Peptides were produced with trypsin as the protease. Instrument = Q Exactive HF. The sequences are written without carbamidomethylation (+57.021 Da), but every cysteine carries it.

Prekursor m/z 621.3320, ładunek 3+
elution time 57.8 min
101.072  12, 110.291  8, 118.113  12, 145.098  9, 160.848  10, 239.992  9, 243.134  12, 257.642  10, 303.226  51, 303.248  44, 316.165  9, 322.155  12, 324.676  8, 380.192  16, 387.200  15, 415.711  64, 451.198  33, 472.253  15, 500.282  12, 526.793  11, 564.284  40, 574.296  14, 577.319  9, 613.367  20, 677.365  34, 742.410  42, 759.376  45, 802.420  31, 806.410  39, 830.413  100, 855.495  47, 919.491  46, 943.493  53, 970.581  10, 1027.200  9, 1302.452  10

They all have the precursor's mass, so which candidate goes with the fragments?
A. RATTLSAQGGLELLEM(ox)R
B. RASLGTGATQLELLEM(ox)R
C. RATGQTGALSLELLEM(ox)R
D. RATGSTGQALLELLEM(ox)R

The peptide is RATGSTGQALLELLEM(ox)R (D). Totals of matched b and y ions: 8 for A, 8 for B, 9 for C and 14 for D.

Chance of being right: 0.99
Peak identities:
830.413 b(9)
415.711 b(9)++
943.493 b(10)
855.495 y(7)-CH4SO
919.491 y(7)
759.376 b(8)
742.410 y(6)-CH4SO
564.284 y(4)
806.410 y(6)
677.365 y(5)
451.198 y(3)
802.420 a(9)
613.367 y(5)-CH4SO
380.192 b(8)++
387.200 y(3)-CH4SO
472.253 b(10)++
574.296 b(6)
322.155 y(2)
500.282 y(4)-CH4SO
101.072 Q immonium
243.134 internal LE
316.165 b(7)++